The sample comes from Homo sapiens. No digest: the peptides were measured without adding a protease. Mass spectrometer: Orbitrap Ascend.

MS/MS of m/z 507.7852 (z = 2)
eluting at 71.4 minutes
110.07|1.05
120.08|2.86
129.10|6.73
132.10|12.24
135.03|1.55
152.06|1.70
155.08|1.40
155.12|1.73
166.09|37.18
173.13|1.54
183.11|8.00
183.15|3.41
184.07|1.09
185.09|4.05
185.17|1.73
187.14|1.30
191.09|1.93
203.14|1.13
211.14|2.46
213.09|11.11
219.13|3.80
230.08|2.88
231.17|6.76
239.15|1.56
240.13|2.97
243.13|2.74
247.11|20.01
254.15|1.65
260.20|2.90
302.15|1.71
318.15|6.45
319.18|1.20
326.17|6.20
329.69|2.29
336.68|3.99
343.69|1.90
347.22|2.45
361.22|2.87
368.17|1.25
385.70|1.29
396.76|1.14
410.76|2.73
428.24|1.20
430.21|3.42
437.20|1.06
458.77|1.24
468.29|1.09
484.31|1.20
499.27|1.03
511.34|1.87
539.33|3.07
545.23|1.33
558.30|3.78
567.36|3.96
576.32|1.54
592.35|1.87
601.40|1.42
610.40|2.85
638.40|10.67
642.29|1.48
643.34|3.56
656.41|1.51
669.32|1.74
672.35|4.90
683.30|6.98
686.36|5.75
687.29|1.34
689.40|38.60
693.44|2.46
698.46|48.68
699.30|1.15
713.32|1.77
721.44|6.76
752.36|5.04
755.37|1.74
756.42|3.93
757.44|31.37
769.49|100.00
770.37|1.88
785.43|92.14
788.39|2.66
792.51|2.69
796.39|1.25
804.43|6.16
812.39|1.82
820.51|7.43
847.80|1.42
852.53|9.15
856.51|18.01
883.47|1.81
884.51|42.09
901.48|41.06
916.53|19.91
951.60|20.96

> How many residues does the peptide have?
Length: 9 residues.

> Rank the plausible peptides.
#1 LPDPGFQKI [confident]

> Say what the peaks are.
120.08 immonium F, 132.10 y(1), 183.15 a(2), 211.14 b(2), 260.20 y(2), 326.17 b(3), 499.27 precursor-NH3++, 592.35 y(5), 689.40 y(6), 755.37 b(7), 804.43 y(7), 883.47 b(8), 901.48 y(8)
Apparently also in the isolation window: VM(+15.99)APRTVLL/2 at m/z 508.30, with 247.11 b(2), 318.15 b(3), 601.40 y(5), 672.35 b(6), 698.46 y(6), 769.49 y(7), 884.51 b(8), 916.53 y(8)